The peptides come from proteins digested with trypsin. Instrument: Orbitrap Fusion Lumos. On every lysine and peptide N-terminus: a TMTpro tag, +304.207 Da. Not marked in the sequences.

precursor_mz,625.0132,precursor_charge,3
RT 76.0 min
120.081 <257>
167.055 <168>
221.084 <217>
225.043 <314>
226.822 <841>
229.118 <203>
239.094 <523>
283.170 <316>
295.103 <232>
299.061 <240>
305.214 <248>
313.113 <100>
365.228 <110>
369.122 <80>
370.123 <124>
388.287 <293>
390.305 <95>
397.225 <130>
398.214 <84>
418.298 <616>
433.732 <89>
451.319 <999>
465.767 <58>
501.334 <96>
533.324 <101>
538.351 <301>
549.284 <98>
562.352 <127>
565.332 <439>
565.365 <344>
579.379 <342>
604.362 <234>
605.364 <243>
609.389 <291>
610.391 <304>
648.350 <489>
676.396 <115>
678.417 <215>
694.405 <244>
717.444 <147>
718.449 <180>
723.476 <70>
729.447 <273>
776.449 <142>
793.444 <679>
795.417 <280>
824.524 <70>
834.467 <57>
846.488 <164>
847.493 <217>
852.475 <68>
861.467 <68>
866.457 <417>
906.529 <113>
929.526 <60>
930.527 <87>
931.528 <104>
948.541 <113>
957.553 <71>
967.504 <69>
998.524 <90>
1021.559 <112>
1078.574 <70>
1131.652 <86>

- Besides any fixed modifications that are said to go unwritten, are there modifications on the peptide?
  Yes. Modification entry: oxidation on M2.

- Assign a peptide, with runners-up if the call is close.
  IM[Oxidation]IDLDGTENK
Posterior probability: 0.99
Alternative assignments: none in contention

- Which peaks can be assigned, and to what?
  - y1, 451.319
- b4, 793.444
- b1, 418.298
- b2, 565.332
- y2, 565.365
- b4-64, 729.447
- intact tag, 305.214
- y3, 694.405
- b3, 678.417
- y3-18, 676.396
- b5, 906.529
- b6, 1021.559
- b2-64, 501.334
- a1, 390.305
- b6-64, 957.553
- b7, 1078.574
- y6, 967.504
- y5, 852.475
- y5-18, 834.467